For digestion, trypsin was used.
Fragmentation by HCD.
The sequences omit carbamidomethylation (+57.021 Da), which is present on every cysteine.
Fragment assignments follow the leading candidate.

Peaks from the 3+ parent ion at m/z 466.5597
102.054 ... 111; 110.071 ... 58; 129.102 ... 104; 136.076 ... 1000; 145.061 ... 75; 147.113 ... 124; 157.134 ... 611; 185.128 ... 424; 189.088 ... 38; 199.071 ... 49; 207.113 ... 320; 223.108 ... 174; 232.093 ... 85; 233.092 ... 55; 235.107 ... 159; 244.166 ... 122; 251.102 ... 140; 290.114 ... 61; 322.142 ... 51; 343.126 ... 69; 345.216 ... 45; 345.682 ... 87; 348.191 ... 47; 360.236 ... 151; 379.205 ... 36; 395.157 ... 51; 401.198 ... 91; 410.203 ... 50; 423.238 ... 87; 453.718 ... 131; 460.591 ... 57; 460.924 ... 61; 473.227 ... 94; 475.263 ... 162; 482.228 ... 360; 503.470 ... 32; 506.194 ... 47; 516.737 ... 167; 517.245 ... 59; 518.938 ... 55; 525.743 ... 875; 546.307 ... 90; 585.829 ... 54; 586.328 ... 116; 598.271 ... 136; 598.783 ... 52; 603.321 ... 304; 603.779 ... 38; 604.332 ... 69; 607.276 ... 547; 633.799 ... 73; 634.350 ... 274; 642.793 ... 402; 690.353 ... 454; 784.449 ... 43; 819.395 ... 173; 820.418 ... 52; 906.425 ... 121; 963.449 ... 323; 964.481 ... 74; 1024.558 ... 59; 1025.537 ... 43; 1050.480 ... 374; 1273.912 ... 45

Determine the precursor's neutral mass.
1396.657 Da = 3 × (m/z − 1.00728).

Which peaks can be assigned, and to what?
y(1)	147.113
y(3)	360.236
y(4)	475.263
y(6)	603.321
y(7)	690.353
y(7)(2+)	345.682
y(8)	819.395
y(8)(2+)	410.203
y(9)	906.425
y(9)(2+)	453.718
y(10)	963.449
y(10)(2+)	482.228
y(11)	1050.480
y(11)(2+)	525.743
y(12)(2+)	607.276
y(13)(2+)	642.793
b(2)	185.128
b(3)	348.191
y(1)-18	129.102
y(8)-18(2+)	401.198
y(10)-18(2+)	473.227
y(11)-18(2+)	516.737
y(12)-18(2+)	598.271
a(2)	157.134
internal SG	145.061
internal AY-28	207.113
internal YS-28	223.108
internal SGS	232.093
internal YS-18	233.092
internal AY	235.107
internal YS	251.102
internal AYS	322.142
internal YSGS	395.157
E immonium	102.054
Y immonium	136.076

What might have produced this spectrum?
LAYSGSESGADGRK
How sure: very high, 99%

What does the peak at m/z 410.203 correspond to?
The peak at m/z 410.203 is y(8)(2+): the last 8 residues (ESGADGRK), charge 2+.